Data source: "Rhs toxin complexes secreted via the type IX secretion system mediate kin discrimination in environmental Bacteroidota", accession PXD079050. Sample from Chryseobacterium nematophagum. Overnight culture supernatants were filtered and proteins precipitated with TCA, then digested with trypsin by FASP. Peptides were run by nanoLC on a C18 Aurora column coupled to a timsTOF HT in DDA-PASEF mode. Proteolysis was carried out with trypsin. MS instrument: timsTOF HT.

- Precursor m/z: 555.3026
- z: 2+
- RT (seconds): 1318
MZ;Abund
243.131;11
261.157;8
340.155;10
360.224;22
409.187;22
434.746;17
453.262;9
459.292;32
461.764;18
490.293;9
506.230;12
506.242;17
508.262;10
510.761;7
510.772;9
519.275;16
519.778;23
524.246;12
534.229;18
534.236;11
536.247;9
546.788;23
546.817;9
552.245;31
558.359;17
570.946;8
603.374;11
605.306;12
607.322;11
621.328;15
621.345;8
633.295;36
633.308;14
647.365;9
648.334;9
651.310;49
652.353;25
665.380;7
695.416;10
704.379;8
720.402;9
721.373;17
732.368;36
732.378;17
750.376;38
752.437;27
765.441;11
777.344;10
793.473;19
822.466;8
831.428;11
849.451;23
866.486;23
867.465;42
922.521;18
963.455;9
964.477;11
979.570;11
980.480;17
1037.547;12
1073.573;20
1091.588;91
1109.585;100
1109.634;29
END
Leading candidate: ELDGHVVVNK, 99%
Modified residues: none
Chemical formula: C48H80N14O16
Explained intensity: 46%
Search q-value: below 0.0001
Precursor neutral mass: 1108.591 Da
Order taken from the database: E1-L2, N9-K10
Identified fragments: 1109.585 p; 651.310 b6; 867.465 y8; 750.376 b7; 732.368 b7-H2O; 633.295 b6-H2O; 459.292 y4; 552.245 b5; 752.437 y7; 849.451 b8; 546.788 p-NH3 2+; 360.224 y3; 534.229 b5-H2O; 558.359 y5; 524.246 a5; 243.131 b2; 831.428 b8-H2O; 340.155 b3-H2O; 695.416 y6; 261.157 y2